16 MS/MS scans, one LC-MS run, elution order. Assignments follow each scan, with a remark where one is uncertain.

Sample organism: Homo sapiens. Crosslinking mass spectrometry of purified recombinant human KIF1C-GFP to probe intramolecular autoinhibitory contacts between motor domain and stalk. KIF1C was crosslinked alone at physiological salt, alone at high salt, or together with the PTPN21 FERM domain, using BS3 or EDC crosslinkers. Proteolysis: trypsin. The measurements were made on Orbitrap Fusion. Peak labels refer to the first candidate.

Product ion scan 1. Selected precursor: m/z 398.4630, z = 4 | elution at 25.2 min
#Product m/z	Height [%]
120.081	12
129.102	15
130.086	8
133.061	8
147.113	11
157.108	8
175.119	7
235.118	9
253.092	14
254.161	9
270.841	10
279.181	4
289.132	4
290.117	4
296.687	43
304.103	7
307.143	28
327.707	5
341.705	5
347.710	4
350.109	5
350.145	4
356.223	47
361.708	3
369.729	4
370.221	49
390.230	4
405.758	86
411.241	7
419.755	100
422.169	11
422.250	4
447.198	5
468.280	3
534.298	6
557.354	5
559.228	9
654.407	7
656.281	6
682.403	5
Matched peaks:
y1 +K 147.113
y2 +C(cam) 307.143
y3 +D 422.169
y4 +H 559.228
y5 +P 656.281
b2 +RP 254.161
b4 +PA 422.250
b5++ +R(me) 296.687
b6++ +F 370.221
b7++ +V 419.755
b8++ +P 468.280
y1-H2O 129.102
y1-NH3 130.086
y2-H2O 289.132
y2-NH3 290.117
b6-NH3++ 361.708
b7-NH3++ 411.241
PH internal 235.118
HD internal 253.092
PHD internal 350.145
PPHD internal 447.198
PPAR(me)FV internal 682.403
F immonium 120.081
Peptide call: RPPAR(me)FVPPHDC(cam)K
How sure: 85%
Other contenders: none of these, 15%
Share of listed intensity explained: 62% | Source protein: Kinesin-like protein KIF1C (KIF1C, O43896)

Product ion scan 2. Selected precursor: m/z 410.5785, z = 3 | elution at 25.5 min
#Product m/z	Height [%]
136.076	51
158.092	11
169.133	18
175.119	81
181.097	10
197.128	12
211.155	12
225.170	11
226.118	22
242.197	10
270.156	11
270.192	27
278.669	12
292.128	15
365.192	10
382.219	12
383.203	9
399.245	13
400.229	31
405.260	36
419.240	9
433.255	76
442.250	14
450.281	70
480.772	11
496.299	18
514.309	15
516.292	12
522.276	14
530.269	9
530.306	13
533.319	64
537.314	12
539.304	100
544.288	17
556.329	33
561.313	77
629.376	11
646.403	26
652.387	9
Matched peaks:
y1 +R 175.119
y4 +PQR 556.329
y4++ 278.669
y7++ +YQI 480.772
y8++ +V 530.306
b2 +R(me)V 270.192
b3 +Y 433.255
b4 +Q 561.313
y1-NH3 158.092
y3-NH3 442.250
y4-NH3 539.304
y4-NH3++ 270.156
y5-NH3 652.387
b4-NH3 544.288
a2 242.197
a3 405.260
a4 533.319
PQ internal 226.118
YQ internal 292.128
PQR internal 382.219
Y immonium 136.076
Peptide call: R(me)VYQIPQRR
How sure: 90%
Share of listed intensity explained: 68% | Source protein: Kinesin-like protein KIF1C (KIF1C, O43896)

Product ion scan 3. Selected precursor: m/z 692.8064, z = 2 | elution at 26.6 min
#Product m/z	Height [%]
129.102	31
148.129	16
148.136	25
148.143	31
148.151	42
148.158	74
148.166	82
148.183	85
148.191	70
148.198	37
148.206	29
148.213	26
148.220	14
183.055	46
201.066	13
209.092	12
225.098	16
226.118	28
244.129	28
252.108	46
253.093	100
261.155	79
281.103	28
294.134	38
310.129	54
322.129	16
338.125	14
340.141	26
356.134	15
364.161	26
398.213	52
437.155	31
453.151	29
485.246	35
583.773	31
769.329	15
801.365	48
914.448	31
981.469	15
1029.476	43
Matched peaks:
y2 +NK 261.155
y3 +H 398.213
y4 +S 485.246
y7 +ANM 801.365
y8 +I 914.448
y9 +D 1029.476
y10++ +H 583.773
b2 +W(diox)H 356.134
b6 769.329
y1-H2O 129.102
y2-NH3 244.129
b2-H2O 338.125
b3-H2O 453.151
Peptide call: W(diox)HDIANMSHNK
How sure: 90%
Share of listed intensity explained: 30% | Source protein: Tyrosine-protein phosphatase non-receptor type 21 (PTPN21, Q16825)

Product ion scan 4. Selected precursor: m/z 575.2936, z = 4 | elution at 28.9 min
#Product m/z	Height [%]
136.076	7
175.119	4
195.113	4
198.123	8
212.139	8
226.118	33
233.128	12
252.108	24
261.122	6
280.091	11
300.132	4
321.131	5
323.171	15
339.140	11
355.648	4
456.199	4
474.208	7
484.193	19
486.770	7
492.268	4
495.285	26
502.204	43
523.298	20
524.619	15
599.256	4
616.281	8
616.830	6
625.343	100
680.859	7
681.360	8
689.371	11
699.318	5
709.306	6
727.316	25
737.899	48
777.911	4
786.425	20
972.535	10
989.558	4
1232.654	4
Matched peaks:
y1 +R 175.119
y5 523.298
y9 989.558
y9++ 495.285
y11++ +PY 625.343
y12++ +Q 689.371
y13++ +P 737.899
y13+++ 492.268
y14++ +P 786.425
y14+++ 524.619
b2 +HN 252.108
b3 +S 339.140
b4 +Y 502.204
b5 +P 599.256
b5++ 300.132
b6 +Q 727.316
y9-NH3 972.535
y9-NH3++ 486.770
y11-NH3 1232.654
y11-NH3++ 616.830
y12-NH3++ 680.859
y14-NH3++ 777.911
b3-H2O 321.131
b4-H2O 484.193
b6-H2O 709.306
b6-NH3++ 355.648
a4 474.208
a6 699.318
PP internal 195.113
PQ-CO internal 198.123
PQ internal 226.118
YP-CO internal 233.128
YP internal 261.122
PQP internal 323.171
Y immonium 136.076
y12-NH3++ isotope 681.360
Peptide call: HNSYPQPPQPYPAQR(me)PPGPR
How sure: 85%
Other contenders: none of these, 15%
Share of listed intensity explained: 95% | Source protein: Kinesin-like protein KIF1C (KIF1C, O43896)

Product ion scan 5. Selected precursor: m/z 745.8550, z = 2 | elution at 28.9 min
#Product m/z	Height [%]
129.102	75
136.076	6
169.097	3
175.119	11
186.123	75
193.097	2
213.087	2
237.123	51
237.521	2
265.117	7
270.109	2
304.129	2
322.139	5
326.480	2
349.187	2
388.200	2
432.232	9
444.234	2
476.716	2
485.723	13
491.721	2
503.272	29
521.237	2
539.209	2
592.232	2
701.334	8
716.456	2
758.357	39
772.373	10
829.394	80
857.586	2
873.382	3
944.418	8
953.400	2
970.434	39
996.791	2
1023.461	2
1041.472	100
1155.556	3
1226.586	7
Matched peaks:
y3 +WRA 432.232
y4 +A 503.272
y7 +PGD 772.373
y8 +G 829.394
y9 +D 944.418
y10 +P 1041.472
y10++ 521.237
y12 +GK 1226.586
b2 +TY 265.117
b3 +G 322.139
b13++ 701.334
y10-H2O 1023.461
b3-H2O 304.129
b10-H2O 970.434
a2 237.123
GK internal 186.123
PD internal 213.087
PDG internal 270.109
YGK internal 349.187
PDGPGD internal 539.209
Y immonium 136.076
Peptide call: TYGKPDGPGDAWRA
How sure: 99%
Share of listed intensity explained: 72% | Source protein: Kinesin-like protein KIF1C (KIF1C, O43896)

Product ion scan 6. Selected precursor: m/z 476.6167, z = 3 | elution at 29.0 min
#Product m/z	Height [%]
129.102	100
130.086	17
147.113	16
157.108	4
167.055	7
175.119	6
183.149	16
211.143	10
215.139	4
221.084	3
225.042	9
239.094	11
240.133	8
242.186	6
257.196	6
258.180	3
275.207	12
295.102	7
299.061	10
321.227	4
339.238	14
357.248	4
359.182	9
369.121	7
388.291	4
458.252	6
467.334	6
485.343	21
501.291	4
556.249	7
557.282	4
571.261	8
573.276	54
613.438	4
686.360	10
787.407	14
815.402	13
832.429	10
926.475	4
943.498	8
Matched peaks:
y1 +K 147.113
y2 +K 275.207
y3 +L 388.291
y4 +P 485.343
y5 +K 613.438
b2 +RW(ox) 359.182
b3 +V 458.252
b4 +D 573.276
b5 +L 686.360
b6 +E 815.402
b7 +K 943.498
y1-H2O 129.102
y1-NH3 130.086
y2-H2O 257.196
y2-NH3 258.180
y4-H2O 467.334
b4-NH3 556.249
b7-NH3 926.475
a6 787.407
PL-CO internal 183.149
PL internal 211.143
LK internal 242.186
KPL internal 339.238
Peptide call: RW(ox)VDLEKPLKK
How sure: 75%
Other contenders: none of these, 25%

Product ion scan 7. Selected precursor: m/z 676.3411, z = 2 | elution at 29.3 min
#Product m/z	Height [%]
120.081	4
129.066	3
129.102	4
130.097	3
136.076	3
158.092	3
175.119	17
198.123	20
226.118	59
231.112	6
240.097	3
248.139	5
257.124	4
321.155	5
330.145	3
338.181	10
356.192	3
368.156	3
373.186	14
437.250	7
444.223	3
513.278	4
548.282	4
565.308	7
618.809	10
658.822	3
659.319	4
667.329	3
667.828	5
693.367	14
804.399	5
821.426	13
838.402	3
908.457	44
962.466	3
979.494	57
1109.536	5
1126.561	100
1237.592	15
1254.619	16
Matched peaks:
y1 +R 175.119
y2 +Y 338.181
y3 +V 437.250
y4 +Q 565.308
y5 +Q 693.367
y6 +Q 821.426
y7 +S 908.457
y8 +A 979.494
y9 +F 1126.561
y10 +Q 1254.619
b2 +PQ 226.118
b3 +F 373.186
b4 +A 444.223
b6 +SQ 659.319
y1-NH3 158.092
y2-NH3 321.155
y4-NH3 548.282
y6-NH3 804.399
y8-NH3 962.466
y9-NH3 1109.536
y10-NH3 1237.592
y10-H2O++ 618.809
a2 198.123
precursor-H2O++ 667.329
precursor-NH3++ 667.828
QQ internal 257.124
QQV internal 356.192
F immonium 120.081
Y immonium 136.076
Peptide call: PQFASQQQVYR
How sure: 99%
Share of listed intensity explained: 92% | Source protein: Kinesin-like protein KIF1C (KIF1C, O43896)

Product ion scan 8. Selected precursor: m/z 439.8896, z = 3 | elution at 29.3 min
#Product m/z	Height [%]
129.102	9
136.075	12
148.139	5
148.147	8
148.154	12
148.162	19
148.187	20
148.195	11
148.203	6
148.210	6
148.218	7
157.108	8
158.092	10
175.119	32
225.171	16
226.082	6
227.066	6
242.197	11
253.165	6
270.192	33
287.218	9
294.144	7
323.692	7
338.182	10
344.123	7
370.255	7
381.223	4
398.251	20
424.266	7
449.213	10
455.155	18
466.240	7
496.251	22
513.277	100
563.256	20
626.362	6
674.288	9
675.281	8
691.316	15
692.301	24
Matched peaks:
y1 +R 175.119
y2 +Y 338.182
y3 +Q 466.240
y4 +N(-nh3) 563.256
y5 +E 692.301
b2 +RL 270.192
b3 +Q 398.251
b4 +D 513.277
b5 +L 626.362
y1-H2O 157.108
y1-NH3 158.092
y3-NH3 449.213
y5-H2O 674.288
b2-NH3 253.165
b3-NH3 381.223
b4-NH3 496.251
a2 242.197
a3 370.255
N(-nh3)Q internal 226.082
EN(-nh3) internal 227.066
Y immonium 136.075
Peptide call: RLQDLEN(-nh3)QYR
How sure: 70%
Other contenders: none of these, 30%

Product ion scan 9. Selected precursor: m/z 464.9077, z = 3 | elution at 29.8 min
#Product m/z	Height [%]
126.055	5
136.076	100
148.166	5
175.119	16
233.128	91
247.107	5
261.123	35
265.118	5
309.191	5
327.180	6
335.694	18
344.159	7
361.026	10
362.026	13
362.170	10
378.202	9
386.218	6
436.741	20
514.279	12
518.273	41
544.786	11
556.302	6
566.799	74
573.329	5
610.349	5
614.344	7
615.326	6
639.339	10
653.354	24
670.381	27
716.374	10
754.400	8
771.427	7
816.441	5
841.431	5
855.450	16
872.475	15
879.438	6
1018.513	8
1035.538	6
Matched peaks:
y1 +R 175.119
y4 +PR(me)M 573.329
y5 +P 670.381
y5++ 335.694
y6 +T 771.427
y6++ 386.218
y7 +T 872.475
y7++ 436.741
y8 +Y 1035.538
y8++ 518.273
y9++ +P 566.799
y9+++ 378.202
y10++ +P 615.326
b2 +YP 261.123
y4-NH3 556.302
y5-NH3 653.354
y5-NH3++ 327.180
y6-NH3 754.400
y7-NH3 855.450
y8-NH3 1018.513
a2 233.128
YT-H2O internal 247.107
YT internal 265.118
PYT-H2O internal 344.159
PYT internal 362.170
Y immonium 136.076
Peptide call: YPPYTTPPR(me)MR
How sure: 85%
Other contenders: none of these, 15%
Share of listed intensity explained: 84% | Source protein: Kinesin-like protein KIF1C (KIF1C, O43896)

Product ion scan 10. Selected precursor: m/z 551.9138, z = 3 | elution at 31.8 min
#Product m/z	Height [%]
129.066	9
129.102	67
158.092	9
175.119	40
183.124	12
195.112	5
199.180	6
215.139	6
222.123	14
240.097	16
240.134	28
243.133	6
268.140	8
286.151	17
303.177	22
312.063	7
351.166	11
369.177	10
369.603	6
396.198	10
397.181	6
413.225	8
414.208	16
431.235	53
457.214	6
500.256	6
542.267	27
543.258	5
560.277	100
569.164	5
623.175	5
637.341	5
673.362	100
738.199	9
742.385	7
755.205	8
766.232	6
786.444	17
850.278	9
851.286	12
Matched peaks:
y1 +R 175.119
y2 +Q 303.177
y3 +Q 431.235
y4 +E 560.277
y5 +L 673.362
y6 +L 786.444
b6 755.205
y1-NH3 158.092
y2-NH3 286.151
y3-H2O 413.225
y3-NH3 414.208
y4-H2O 542.267
b2-H2O 240.134
b7-H2O 850.278
LE-CO internal 215.139
LE internal 243.133
Peptide call: EKEEADLLLEQQR, carrying an iron(III) ion in place of three protons (+52.911 Da) at an undetermined site
How sure: 90%

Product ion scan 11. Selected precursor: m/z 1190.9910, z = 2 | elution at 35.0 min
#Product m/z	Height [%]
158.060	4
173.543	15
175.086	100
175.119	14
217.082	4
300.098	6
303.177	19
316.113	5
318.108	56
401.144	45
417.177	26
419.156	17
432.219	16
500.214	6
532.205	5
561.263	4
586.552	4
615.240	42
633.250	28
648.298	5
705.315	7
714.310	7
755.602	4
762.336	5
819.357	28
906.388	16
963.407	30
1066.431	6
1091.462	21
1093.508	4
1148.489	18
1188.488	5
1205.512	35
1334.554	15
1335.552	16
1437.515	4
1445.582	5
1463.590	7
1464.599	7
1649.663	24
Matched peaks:
y1 +R 175.119
y3 +GA 303.177
y4 +E 432.219
y5 +E 561.263
y6 +S 648.298
y7 +G 705.315
y8 +G 762.336
y9 +G 819.357
y10 +S 906.388
y11 +G 963.407
y13 +GA 1091.462
y14 +G 1148.489
y15 +G 1205.512
y16 +E 1334.554
y17 +E 1463.590
y19 +GE 1649.663
b3 +DVW(ox) 417.177
b4 +D 532.205
b5 +T 633.250
y15-NH3 1188.488
y17-H2O 1445.582
b5-H2O 615.240
b6-H2O 714.310
DT internal 217.082
GEE internal 316.113
W(ox)D internal 318.108
W(ox)DT-H2O internal 401.144
W(ox)DT internal 419.156
y16 isotope 1335.552
y17 isotope 1464.599
Peptide call: DVW(ox)DTVGEEEGGGAGSGGGSEEGAR
How sure: 70%
Other contenders: none of these, 30%

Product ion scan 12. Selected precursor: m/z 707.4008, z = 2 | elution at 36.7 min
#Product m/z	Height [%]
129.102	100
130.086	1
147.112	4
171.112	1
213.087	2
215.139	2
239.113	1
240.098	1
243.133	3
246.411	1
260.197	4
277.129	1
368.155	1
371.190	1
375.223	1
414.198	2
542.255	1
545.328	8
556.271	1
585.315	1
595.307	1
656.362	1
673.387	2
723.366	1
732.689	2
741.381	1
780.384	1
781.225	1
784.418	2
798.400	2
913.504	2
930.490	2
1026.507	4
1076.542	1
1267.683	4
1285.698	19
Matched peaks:
y1 +K 147.112
y2 +I 260.197
y3 +D 375.223
y5 +GI 545.328
y6 +Q 673.387
y8 +EQ 930.490
y11 +ELL 1285.698
b11 1267.683
y1-H2O 129.102
y1-NH3 130.086
y6-NH3 656.362
y7-NH3 784.418
LEQ internal 371.190
QGID internal 414.198
Peptide call: KELLEQQGIDIK
How sure: 99%
Share of listed intensity explained: 82% | Source protein: Kinesin-like protein KIF1C (KIF1C, O43896)

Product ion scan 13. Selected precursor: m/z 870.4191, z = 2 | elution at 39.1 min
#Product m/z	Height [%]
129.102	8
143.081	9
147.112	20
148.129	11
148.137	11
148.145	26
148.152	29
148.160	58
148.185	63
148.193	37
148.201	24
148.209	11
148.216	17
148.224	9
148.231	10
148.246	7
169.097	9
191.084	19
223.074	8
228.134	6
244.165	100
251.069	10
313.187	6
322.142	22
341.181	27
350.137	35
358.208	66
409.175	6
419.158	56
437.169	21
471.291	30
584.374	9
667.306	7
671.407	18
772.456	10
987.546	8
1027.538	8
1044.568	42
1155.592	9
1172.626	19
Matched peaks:
y1 +K 147.112
y2 +P 244.165
y3 +N 358.208
y4 +I 471.291
y5 +I 584.374
y6 +S 671.407
y7 +T 772.456
y9 +NT 987.546
y10 +G 1044.568
y11 +Q 1172.626
b2 +C(triox)V 251.069
b3 +V 350.137
b4 +S 437.169
y1-H2O 129.102
y3-NH3 341.181
y10-NH3 1027.538
y11-NH3 1155.592
b4-H2O 419.158
a2 223.074
a3 322.142
a4 409.175
IN internal 228.134
Peptide call: C(triox)VVSMQGNTTSIINPK
How sure: 85%
Other contenders: none of these, 15%
Share of listed intensity explained: 60% | Source protein: Kinesin-like protein KIF1C (KIF1C, O43896)

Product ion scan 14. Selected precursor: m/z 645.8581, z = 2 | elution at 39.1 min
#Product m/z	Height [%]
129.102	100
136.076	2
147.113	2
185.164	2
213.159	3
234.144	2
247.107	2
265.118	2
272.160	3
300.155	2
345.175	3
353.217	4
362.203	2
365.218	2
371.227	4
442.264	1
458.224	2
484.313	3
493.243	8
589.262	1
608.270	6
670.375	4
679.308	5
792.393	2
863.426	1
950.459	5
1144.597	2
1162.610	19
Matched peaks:
y1 +K 147.113
y2 +S 234.144
y3 +Q 362.203
y4 +M 493.243
y5 +D 608.270
y6 +A 679.308
y7 +L 792.393
y8 +A 863.426
y9 +S 950.459
y11 +VI 1162.610
b11 1144.597
y1-H2O 129.102
y3-NH3 345.175
ISA internal 272.160
LAD internal 300.155
VISA internal 371.227
Peptide call: KVISALADMQSK
How sure: 99%
Share of listed intensity explained: 86% | Source protein: Kinesin-like protein KIF1C (KIF1C, O43896)

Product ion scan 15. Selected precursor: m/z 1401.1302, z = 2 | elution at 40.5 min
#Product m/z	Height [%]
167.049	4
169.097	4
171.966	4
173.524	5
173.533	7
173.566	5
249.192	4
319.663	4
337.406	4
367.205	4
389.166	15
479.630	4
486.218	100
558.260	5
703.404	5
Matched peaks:
y4 389.166
y5 +P 486.218
AP internal 169.097
Peptide call: VIPLAQDHEDENEEGGEVPWAPPEGS
How sure: 60%
Other contenders: none of these, 40%

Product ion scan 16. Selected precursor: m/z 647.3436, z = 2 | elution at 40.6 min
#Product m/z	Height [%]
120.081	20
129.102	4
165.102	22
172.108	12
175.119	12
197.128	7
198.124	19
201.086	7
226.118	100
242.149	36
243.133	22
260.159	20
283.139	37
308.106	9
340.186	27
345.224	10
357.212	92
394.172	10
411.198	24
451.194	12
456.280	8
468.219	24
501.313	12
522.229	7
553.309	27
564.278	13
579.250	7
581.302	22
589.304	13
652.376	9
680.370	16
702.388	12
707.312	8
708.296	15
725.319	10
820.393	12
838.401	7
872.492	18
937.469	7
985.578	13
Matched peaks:
y2 +QL 260.159
y3 +P 357.212
y4 +V 456.280
b7 725.319
b8 +I 838.401
b9 +V 937.469
y2-H2O 242.149
y2-NH3 243.133
y3-NH3 340.186
b4-H2O 394.172
b5-H2O 522.229
b7-H2O 707.312
b7-NH3 708.296
b8-H2O 820.393
PGQ internal 283.139
PGQQ internal 411.198
PGQQG internal 468.219
PGQQGI internal 581.302
Peptide call: QEPGQQGIVPQL
How sure: 90%
Share of listed intensity explained: 51% | Source protein: Kinesin-like protein KIF1C (KIF1C, O43896)